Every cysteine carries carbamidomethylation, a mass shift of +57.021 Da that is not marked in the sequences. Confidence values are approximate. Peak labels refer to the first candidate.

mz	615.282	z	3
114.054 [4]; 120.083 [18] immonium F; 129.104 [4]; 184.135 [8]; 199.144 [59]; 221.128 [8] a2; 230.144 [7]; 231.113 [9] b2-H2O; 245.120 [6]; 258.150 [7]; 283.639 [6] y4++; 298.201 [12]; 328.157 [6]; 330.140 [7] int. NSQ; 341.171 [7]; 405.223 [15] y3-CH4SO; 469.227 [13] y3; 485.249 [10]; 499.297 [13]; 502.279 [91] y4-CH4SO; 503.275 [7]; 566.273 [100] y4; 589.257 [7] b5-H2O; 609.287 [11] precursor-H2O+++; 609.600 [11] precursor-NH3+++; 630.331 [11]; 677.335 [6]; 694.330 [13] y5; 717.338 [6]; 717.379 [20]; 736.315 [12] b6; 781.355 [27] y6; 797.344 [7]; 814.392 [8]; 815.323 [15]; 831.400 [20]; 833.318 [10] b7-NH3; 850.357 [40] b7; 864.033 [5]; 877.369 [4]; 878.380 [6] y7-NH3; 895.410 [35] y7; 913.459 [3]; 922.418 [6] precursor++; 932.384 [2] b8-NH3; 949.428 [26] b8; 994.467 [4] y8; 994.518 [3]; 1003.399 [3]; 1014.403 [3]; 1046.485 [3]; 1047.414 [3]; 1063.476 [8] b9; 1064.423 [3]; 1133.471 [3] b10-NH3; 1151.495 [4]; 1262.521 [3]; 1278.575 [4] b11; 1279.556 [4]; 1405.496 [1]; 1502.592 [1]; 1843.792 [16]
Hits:
1. FTKDDENVNSQPFM[+15.9949]R | 99%
Mods: oxidation on M14 | Formula: C78H118N22O28S | Intensity explained: 62% | Cleavages seen: 7 of 14 | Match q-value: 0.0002 | Cleavage: one end was not made by the enzyme | Residues whose order the peaks leave open: F1-E6, F13-R15

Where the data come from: Experimental condition: organism: Physcomitrella patens. The protease used was trypsin. Spectra were acquired on TripleTOF 5600.